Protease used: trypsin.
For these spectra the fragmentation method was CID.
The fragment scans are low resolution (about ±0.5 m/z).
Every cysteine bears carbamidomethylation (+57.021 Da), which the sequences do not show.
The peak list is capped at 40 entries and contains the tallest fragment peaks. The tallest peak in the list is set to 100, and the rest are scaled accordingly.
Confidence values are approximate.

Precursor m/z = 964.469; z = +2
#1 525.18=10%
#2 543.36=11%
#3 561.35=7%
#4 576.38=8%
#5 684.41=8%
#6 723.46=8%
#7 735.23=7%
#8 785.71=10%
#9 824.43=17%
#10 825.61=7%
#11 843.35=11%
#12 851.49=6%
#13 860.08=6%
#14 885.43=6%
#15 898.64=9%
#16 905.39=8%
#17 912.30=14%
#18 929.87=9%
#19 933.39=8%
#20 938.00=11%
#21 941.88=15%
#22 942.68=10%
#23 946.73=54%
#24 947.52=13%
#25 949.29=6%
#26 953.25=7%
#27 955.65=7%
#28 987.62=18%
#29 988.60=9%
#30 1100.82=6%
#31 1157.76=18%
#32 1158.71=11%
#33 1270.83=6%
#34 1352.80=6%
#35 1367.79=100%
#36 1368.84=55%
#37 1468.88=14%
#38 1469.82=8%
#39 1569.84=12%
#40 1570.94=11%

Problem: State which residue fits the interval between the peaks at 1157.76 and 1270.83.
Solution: The observed gap, 113.07, agrees with the residue mass of leucine or isoleucine (L/I), 113.08.

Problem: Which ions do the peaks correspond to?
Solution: 576.38 [y5+], 723.46 [y6+], 824.43 [y7+], 987.62 [y8+], 1100.82 [y9+], 1157.76 [y10+], 1270.83 [y11+], 1367.79 [y12+], 684.41 [y12++], 1468.88 [y13+], 735.23 [y13++], 1569.84 [y14+], 785.71 [y14++], 561.35 [b6+], 1352.80 [b13+], 543.36 [b6-H2O+], 955.65 [parent-H2O++], 825.61 [y7+ isotope], 988.60 [y8+ isotope], 1158.71 [y10+ isotope], 1368.84 [y12+ isotope], 1469.82 [y13+ isotope], 1570.94 [y14+ isotope]

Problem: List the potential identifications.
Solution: GSDVTTPLGLYTFGNEEK
P(correct): 99%

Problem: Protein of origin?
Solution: Swarming motility protein SwrC (swrC, O31501), residues 208 to 225.

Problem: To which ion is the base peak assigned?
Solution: Assignment for m/z 1367.79: y12+, i.e. the last 12 residues (PLGLYTFGNEEK), charge 1+.

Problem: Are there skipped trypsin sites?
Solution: Missed cleavages: none.